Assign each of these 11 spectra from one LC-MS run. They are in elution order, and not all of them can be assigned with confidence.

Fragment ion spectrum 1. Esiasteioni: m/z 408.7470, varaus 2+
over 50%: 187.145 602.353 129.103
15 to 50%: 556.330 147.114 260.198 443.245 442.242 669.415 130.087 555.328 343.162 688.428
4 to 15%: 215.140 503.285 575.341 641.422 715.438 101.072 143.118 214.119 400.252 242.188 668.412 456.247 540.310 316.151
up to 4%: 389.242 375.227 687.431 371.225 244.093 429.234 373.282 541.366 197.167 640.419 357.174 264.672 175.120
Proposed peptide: TIVNELK (almost certain)
Theoretical neutral mass: 815.4753 Da
Precursor mass error: +5.1 ppm
Intensity explained: 61%
Fragment assignments:
| m/z | ion |
|---|---|
| 147.114 | y1 |
| 260.198 | y2 |
| 389.242 | y3 |
| 503.285 | y4 |
| 602.353 | y5 |
| 715.438 | y6 |
| 215.140 | b2 |
| 129.103 | y1-H2O |
| 130.087 | y1-NH3 |
| 242.188 | y2-H2O |
| 187.145 | a2 |
| 214.119 | int(VN) |
| 244.093 | int(NE) |
| 343.162 | int(VNE) |
| 456.247 | int(IVNE) |
Probably mixed in: GRLDILK/2 at m/z 407.76, with y3 373.282, b4 442.242, b5 555.328, b6 668.412

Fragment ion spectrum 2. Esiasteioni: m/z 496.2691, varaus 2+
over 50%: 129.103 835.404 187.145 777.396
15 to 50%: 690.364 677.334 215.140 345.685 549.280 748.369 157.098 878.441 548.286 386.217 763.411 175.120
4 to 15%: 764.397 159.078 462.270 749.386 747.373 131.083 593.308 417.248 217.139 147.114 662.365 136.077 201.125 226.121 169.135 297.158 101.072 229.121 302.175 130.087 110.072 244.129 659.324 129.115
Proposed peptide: IDTLYPNR (highly likely)
Theoretical neutral mass: 990.5134 Da
Precursor mass error: +10.3 ppm
Intensity explained: 18%
Fragment assignments:
| m/z | ion |
|---|---|
| 175.120 | y1 |
| 386.217 | y3 |
| 549.280 | y4 |
| 662.365 | y5 |
| 763.411 | y6 |
| 878.441 | y7 |
| 229.121 | b2 |
| 201.125 | a2 |
| 302.175 | a3 |
| 129.115 | imm(R) |
| 136.077 | imm(Y) |
Probably mixed in: TLSPMTSVR/2 at m/z 496.27, with b2 215.140, y4 462.270, y5 593.308, y6 690.364, y7 777.396

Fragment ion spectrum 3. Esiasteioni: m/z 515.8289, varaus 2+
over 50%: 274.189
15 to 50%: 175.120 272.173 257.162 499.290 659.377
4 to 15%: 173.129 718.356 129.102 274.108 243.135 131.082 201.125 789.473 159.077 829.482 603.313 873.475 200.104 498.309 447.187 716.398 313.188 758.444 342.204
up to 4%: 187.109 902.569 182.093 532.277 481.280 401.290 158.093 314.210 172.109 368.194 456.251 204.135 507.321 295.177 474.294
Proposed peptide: KIIDTVLTK (about even); or KLMKELIR (less likely)
Fragment assignments (best match):
| m/z | ion |
|---|---|
| 789.473 | y7 |
| 902.569 | y8 |
| 129.102 | y1-H2O |
| 272.173 | y5-H2O^2 |
| 507.321 | precursor-NH3^2 |
Probably mixed in: TVLLAAADQK/2 at m/z 515.30, with b2 201.125, b3 314.210, y6 603.313, y7 716.398, y8 829.482

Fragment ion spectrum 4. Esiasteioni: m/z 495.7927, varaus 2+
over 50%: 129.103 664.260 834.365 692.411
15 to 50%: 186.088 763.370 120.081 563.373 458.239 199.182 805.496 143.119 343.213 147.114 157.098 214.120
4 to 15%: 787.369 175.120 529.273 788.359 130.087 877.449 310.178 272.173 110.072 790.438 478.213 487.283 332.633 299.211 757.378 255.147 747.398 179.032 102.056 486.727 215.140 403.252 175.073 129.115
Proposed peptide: ANIEFLRK (more likely than not)
Fragment assignments:
| m/z | ion |
|---|---|
| 147.114 | y1 |
| 563.373 | y4 |
| 692.411 | y5 |
| 805.496 | y6 |
| 403.252 | y6^2 |
| 186.088 | b2 |
| 129.103 | y1-H2O |
| 130.087 | y1-NH3 |
| 487.283 | precursor-NH3^2 |
| 102.056 | imm(E) |
| 120.081 | imm(F) |
| 129.115 | imm(R) |

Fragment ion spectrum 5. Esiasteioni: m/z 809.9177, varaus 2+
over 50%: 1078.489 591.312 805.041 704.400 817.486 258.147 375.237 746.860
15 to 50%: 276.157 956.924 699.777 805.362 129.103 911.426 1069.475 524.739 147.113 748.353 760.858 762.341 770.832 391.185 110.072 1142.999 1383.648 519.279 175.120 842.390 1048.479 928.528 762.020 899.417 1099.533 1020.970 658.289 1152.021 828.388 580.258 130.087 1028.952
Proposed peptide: MNTTDKAQELQALR (about even)
Fragment assignments:
| m/z | ion |
|---|---|
| 175.120 | y1 |
| 928.528 | y8 |
| 762.341 | b7 |

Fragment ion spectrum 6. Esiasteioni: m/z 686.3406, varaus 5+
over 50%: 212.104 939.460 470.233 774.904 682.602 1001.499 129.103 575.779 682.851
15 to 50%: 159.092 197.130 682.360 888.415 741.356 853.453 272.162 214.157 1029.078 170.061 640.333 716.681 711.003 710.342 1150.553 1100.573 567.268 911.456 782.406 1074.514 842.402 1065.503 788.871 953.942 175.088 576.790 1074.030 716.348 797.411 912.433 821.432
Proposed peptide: QITDLLDAAGMKYHVYDETIPNPTDENVHK (about even)
Fragment assignments:
| m/z | ion |
|---|---|
| 741.356 | y6 |
| 842.402 | y7 |
| 939.460 | y8 |
| 470.233 | y8^2 |
| 1150.553 | y10 |
| 575.779 | y10^2 |
| 682.851 | y12^2 |
| 129.103 | y1-H2O |
| 567.268 | y10-NH3^2 |
| 782.406 | b7-NH3 |
| 1074.030 | b19-H2O^2 |
| 1074.514 | b19-NH3^2 |
| 214.157 | a2 |
Probably mixed in: TGLVIDAYFSGTK/2 at m/z 686.37, with b3 272.162, y8 888.415, y9 1001.499, y10 1100.573

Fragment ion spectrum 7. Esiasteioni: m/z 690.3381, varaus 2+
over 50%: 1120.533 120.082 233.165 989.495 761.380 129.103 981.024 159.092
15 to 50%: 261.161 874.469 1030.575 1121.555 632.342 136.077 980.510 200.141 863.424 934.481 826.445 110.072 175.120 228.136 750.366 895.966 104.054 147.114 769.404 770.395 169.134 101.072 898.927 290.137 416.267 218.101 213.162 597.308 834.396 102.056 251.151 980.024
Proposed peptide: WMQAIMQTWGK (about even)
Fragment assignments:
| m/z | ion |
|---|---|
| 147.114 | y1 |
| 750.366 | y6 |
| 934.481 | y8 |
| 129.103 | y1-H2O |
| 290.137 | a2 |
| 101.072 | imm(Q) |
| 104.054 | imm(M) |
| 159.092 | imm(W) |

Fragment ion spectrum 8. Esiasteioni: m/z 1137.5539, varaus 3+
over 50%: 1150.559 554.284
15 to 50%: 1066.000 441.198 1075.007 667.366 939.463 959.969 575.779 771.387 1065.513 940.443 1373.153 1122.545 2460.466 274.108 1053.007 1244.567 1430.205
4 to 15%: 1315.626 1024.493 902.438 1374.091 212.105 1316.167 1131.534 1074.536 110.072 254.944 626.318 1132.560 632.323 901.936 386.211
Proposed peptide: [Gln->pyro-Glu]-QITDLLDAAGMKYHVYDETIPNPTDENVHK (highly likely)
Theoretical neutral mass: 3409.6136 Da
Precursor mass error: +7.7 ppm
Intensity explained: 62%
Fragment assignments:
| m/z | ion |
|---|---|
| 626.318 | y5 |
| 939.463 | y8 |
| 1150.559 | y10 |
| 575.779 | y10^2 |
| 632.323 | y11^2 |
| 441.198 | b4 |
| 554.284 | b5 |
| 667.366 | b6 |
| 901.936 | b16^2 |
| 1132.560 | y10-H2O |
| 1065.513 | b19-H2O^2 |
| 1066.000 | b19-NH3^2 |
| 1122.545 | b20-NH3^2 |
| 1131.534 | precursor-H2O^3 |
| 212.105 | int(PN) |
| 110.072 | imm(H) |
| 902.438 | b16^2 M+1 |

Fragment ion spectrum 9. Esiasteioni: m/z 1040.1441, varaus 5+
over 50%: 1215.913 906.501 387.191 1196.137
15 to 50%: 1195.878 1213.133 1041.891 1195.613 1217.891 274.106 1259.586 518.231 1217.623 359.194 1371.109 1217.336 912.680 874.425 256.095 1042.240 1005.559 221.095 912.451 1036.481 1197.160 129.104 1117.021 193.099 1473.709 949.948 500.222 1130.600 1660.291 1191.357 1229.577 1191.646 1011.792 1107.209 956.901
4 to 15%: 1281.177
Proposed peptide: not identified

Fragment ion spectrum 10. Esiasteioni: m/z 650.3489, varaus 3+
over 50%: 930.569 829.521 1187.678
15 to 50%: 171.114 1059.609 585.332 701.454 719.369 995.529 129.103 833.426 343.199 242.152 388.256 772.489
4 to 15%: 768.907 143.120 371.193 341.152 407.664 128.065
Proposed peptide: GLLEVVDDITDFSRLEK (highly likely)
Theoretical neutral mass: 1948.0153 Da
Precursor mass error: +4.9 ppm
Intensity explained: 27%
Fragment assignments:
| m/z | ion |
|---|---|
| 995.529 | y8 |
| 719.369 | y12^2 |
| 768.907 | y13^2 |
| 833.426 | y14^2 |
| 171.114 | b2 |
| 129.103 | y1-H2O |
| 143.120 | a2 |
Probably mixed in: IGAETGASILLGAK/2 at m/z 650.88, with b3 242.152, y4 388.256, y9 829.521, y10 930.569, y11 1059.609, y13 1187.678

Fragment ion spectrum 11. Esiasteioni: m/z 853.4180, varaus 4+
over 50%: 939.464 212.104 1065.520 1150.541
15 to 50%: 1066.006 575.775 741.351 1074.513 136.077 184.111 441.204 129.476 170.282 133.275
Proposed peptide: [Gln->pyro-Glu]-QITDLLDAAGMKYHVYDETIPNPTDENVHK (about even)
Fragment assignments:
| m/z | ion |
|---|---|
| 741.351 | y6 |
| 939.464 | y8 |
| 1150.541 | y10 |
| 575.775 | y10^2 |
| 441.204 | b4 |
| 1074.513 | b19^2 |
| 1066.006 | b19-NH3^2 |
| 184.111 | int(PN-CO) |
| 212.104 | int(PN) |
| 136.077 | imm(Y) |

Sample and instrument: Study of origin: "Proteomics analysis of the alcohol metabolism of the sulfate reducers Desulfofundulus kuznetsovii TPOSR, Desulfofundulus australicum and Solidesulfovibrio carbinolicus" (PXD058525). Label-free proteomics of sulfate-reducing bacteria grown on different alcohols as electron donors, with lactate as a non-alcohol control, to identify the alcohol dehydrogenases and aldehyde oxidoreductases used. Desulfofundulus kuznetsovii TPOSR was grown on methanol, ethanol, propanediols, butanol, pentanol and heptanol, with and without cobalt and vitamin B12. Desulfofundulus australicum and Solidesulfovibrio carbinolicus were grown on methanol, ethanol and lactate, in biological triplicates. The sample: material: cells; genotype: wild type; treatment: electron donor: methanol; dose: 20 mM; medium: sulfate basal medium with cobalt and vitamin B12; time: mid-exponential phase. For digestion, trypsin was used. How were the spectra acquired? On Orbitrap Exploris 480, using HCD.